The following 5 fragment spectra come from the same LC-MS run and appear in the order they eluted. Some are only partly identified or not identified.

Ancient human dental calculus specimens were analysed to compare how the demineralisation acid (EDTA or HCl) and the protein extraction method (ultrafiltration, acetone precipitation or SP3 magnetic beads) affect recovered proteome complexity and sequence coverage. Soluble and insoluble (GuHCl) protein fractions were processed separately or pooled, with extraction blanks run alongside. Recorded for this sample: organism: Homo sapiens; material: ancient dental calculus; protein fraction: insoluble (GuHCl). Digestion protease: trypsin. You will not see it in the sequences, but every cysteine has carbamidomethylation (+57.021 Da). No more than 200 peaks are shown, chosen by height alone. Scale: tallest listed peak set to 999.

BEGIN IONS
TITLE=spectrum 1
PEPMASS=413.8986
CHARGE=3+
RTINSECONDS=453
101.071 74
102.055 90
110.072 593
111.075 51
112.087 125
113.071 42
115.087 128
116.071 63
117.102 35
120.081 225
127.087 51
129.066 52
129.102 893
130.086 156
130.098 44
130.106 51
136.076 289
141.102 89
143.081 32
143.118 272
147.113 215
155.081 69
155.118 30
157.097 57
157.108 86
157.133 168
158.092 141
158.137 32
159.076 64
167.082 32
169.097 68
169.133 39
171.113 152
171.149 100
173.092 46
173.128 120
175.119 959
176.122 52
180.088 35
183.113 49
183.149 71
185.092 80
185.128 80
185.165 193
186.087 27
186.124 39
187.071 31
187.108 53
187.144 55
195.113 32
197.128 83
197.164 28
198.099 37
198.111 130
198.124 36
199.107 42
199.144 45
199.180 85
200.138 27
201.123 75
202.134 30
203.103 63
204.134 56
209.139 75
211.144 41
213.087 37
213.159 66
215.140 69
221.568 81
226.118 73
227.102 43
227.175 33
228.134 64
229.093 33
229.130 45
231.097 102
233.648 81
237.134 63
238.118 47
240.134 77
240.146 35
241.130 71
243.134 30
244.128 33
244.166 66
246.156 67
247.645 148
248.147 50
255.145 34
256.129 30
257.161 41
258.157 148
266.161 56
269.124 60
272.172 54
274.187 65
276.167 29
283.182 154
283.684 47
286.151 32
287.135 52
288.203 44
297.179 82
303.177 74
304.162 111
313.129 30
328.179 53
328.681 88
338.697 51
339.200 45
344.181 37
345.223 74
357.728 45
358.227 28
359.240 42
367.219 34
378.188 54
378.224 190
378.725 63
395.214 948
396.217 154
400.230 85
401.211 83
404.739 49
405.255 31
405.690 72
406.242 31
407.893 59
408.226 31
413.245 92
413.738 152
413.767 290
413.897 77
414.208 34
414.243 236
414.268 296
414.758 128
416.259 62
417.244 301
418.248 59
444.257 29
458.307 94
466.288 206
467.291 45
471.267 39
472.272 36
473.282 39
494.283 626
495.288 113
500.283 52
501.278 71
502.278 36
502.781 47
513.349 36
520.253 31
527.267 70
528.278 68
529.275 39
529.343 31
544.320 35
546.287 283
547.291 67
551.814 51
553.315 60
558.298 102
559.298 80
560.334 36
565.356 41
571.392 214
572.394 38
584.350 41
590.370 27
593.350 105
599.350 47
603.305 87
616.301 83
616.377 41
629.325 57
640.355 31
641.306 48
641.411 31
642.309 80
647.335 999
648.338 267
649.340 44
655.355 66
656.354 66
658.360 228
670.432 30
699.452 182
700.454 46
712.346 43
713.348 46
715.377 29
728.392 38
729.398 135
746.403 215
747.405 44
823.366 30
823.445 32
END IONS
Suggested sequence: none found

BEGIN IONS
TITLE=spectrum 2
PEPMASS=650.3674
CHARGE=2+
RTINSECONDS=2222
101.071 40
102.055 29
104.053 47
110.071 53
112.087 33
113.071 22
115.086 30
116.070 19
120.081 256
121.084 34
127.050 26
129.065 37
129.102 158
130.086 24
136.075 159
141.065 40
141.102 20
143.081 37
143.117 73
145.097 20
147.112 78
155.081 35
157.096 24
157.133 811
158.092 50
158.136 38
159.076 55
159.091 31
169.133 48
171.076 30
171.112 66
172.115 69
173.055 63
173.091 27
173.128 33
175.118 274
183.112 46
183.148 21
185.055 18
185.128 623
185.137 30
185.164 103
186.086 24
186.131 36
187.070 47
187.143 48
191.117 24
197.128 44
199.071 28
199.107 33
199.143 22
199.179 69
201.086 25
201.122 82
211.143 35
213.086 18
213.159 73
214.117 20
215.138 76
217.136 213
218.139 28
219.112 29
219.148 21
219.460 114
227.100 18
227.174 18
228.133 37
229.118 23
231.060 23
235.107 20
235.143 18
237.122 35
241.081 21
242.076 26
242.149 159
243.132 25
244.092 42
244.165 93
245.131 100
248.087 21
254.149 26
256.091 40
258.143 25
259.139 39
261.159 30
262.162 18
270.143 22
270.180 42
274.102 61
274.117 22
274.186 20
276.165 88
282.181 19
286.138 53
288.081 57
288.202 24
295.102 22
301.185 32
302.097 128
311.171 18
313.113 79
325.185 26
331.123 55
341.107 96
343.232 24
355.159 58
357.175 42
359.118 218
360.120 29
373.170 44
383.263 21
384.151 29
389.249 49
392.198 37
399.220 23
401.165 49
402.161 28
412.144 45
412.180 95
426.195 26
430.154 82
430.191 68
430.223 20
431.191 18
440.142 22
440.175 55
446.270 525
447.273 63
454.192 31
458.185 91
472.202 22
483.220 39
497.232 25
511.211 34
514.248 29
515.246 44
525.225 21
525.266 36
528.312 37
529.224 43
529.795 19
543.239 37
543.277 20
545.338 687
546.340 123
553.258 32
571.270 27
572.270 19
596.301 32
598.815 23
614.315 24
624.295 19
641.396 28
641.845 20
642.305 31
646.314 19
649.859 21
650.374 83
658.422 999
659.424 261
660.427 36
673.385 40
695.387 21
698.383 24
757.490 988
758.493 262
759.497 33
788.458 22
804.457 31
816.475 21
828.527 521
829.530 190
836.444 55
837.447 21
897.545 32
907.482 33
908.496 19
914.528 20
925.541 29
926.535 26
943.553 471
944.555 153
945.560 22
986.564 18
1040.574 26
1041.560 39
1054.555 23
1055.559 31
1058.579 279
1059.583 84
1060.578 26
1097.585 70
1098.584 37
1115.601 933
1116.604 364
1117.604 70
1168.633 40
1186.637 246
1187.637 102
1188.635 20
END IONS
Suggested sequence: not identified

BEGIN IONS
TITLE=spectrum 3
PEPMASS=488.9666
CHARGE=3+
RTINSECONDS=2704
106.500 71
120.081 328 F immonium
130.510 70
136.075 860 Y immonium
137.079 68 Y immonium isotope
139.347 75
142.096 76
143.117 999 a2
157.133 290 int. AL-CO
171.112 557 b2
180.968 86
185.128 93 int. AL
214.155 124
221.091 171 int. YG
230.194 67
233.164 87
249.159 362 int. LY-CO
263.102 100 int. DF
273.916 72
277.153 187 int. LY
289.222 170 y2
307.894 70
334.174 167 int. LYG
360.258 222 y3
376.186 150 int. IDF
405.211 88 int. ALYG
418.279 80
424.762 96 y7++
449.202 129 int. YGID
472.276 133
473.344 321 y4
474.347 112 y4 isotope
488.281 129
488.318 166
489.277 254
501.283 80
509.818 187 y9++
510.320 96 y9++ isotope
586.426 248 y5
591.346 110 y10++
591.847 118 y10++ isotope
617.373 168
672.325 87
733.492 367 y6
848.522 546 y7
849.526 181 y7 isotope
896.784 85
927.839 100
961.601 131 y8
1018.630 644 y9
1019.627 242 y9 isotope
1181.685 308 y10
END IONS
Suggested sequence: VALYGIDFLIAKK[Methyl]
Confidence: 0.80
Alternatives: VALYGIDFLIAK[Methyl]K 0.10
Localization is not certain.

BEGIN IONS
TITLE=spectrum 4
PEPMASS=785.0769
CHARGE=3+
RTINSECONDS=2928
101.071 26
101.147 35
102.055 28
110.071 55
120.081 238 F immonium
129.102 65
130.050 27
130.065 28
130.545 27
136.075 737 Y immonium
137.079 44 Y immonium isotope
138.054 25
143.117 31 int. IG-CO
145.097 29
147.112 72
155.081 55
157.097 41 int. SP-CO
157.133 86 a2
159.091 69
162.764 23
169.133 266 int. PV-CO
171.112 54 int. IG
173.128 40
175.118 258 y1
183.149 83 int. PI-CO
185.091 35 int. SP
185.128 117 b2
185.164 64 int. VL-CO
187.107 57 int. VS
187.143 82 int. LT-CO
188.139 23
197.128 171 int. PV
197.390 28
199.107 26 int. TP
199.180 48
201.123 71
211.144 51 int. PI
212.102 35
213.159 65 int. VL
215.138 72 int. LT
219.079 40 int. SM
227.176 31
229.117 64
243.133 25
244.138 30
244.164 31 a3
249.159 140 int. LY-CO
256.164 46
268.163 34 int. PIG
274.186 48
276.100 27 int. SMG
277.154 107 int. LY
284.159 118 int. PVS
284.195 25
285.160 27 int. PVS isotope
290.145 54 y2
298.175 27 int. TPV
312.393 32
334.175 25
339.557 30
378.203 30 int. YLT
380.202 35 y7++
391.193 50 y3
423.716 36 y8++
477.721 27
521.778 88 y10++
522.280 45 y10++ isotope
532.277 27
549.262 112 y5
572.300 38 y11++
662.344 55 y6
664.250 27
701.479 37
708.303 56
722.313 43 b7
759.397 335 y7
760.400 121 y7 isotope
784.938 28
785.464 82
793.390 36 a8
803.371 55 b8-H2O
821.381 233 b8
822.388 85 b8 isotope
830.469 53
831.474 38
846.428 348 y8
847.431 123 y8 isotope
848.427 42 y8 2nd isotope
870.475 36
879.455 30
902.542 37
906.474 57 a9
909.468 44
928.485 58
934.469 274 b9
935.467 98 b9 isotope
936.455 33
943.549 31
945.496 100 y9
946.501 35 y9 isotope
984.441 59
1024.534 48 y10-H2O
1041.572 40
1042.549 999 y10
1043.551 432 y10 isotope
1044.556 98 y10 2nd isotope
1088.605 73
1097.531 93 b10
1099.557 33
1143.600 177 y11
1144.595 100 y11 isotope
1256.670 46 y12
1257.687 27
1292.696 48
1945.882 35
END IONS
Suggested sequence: IASMGFDVLYLTPVSPIGTTN[Deamidated]R
Confidence: 0.99
Molecular formula: C106H169N25O33S
Calculated monoisotopic mass: 2352.2035 Da
Bonds covered: 15 of 21

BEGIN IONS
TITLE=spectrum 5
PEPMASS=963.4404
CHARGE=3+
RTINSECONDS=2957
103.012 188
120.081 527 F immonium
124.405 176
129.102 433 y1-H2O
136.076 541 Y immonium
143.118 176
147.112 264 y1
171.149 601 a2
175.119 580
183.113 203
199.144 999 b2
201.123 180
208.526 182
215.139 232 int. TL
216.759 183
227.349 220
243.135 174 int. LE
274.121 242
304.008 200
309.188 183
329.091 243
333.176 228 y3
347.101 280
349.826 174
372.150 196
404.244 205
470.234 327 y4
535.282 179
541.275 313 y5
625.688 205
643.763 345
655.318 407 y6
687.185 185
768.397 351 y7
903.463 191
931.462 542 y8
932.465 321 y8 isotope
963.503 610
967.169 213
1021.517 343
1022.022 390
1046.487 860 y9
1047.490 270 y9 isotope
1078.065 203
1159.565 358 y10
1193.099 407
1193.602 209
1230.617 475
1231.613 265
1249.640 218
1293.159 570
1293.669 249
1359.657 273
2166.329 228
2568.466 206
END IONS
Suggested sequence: VVVCMGSFCDTLEEVIDYLNAHGEK isolated at M+3
Confidence: 0.90
Molecular formula: C124H193N31O42S3
Calculated monoisotopic mass: 2884.3082 Da
Bonds covered: 10 of 24